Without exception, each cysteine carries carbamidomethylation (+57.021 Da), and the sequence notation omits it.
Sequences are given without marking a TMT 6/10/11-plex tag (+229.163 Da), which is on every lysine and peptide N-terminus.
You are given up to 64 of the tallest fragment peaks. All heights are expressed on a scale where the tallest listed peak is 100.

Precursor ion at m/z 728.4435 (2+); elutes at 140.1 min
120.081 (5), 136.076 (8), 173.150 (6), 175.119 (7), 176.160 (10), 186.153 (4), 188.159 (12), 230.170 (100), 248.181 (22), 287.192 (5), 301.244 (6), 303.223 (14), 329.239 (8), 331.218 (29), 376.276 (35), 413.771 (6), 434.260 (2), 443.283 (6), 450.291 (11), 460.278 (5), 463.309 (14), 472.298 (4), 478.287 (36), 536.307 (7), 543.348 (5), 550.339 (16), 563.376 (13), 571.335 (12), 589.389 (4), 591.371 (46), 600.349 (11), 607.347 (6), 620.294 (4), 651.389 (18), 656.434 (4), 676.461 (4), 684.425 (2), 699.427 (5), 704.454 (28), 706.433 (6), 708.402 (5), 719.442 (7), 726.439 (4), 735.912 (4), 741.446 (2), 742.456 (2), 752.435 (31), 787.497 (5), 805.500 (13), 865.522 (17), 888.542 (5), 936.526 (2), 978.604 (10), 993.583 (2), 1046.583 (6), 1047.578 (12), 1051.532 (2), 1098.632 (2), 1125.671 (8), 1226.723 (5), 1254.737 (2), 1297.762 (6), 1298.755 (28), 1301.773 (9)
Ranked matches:
1) TFLLTTSSK (0.99)
Formula: C61[13C]8H116N12[15N]2O19
Monoisotopic mass: 1454.8750 Da
Explained intensity: 64%
Backbone bonds with an ion: 8 of 8
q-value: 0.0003
Neutral mass: 1454.872 Da
Fragment assignments:
376.28 y1
463.31 y2
550.34 y3
651.39 y4
752.44 y5
865.52 y6
978.60 y7
1125.67 y8
331.22 b1
478.29 b2
591.37 b3
704.45 b4
805.50 b5
993.58 b7
460.28 b2-H2O
787.50 b5-H2O
888.54 b6-H2O
303.22 a1
450.29 a2
563.38 a3
676.46 a4
719.44 prec-H2O^2
120.08 immonium F
230.17 whole tag

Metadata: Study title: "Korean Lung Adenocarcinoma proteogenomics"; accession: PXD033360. The sample originates from Homo sapiens. Protease: trypsin. Tandem mass spectra were obtained on Q Exactive by means of HCD fragmentation.